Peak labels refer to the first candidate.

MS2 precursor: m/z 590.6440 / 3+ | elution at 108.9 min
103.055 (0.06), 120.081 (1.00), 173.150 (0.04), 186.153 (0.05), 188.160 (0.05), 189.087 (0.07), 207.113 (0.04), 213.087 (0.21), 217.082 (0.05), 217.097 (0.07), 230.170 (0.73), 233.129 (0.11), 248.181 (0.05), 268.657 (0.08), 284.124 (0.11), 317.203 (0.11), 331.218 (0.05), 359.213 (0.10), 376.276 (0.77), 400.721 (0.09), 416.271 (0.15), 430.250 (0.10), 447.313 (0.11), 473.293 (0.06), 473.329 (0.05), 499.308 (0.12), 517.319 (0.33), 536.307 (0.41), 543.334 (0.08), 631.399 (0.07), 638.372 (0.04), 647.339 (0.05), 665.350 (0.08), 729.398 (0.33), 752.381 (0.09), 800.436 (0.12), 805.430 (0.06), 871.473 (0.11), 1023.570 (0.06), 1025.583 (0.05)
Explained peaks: 376.276: y1 +K[TMT6plex] | 536.307: y2 +C[Carbamidomethyl] | 268.657: y2 2+ | 665.350: y3 +E | 752.381: y4 +S | 317.203: b1 +[TMT6plex]-S | 416.271: b2 +V | 517.319: b3 +T | 729.398: b5 +PD | 800.436: b6 +A | 871.473: b7 +A | 647.339: y3-H2O | 499.308: b3-H2O | 189.087: internal-SE-CO | 213.087: internal-PD | 217.082: internal-SE | 284.124: internal-PDA | 120.081: F immonium | 230.170: tag ion
Interpretation: [TMT6plex]-SVTPDAAFSEC[Carbamidomethyl]K[TMT6plex]
Reliability: confident
Other candidates: -
Molecular formula: C71[13C]8H126N16[15N]2O25S
Calculated monoisotopic mass: 1768.9071 Da
Error: +1.7 ppm
Share of listed intensity explained: 78%
Bonds covered: 10 of 11
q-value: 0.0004
Measured neutral mass: 1768.910 Da
Stretches of unproven order: P4-D5

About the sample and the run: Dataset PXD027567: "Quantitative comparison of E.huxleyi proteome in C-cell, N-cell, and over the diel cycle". Origin (species): Emiliania huxleyi. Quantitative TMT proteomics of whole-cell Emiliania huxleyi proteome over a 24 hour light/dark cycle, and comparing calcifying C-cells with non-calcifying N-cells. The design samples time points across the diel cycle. Cells sonicated in SDS buffer, FASP/on-filter tryptic digest, TMT labelling, C18 desalting; nanoLC (EASY-nLC 1000, C18, 4 h gradient) on Q Exactive HF. Proteolysis was carried out with trypsin. MS instrument: Q Exactive HF | fragmentation: HCD.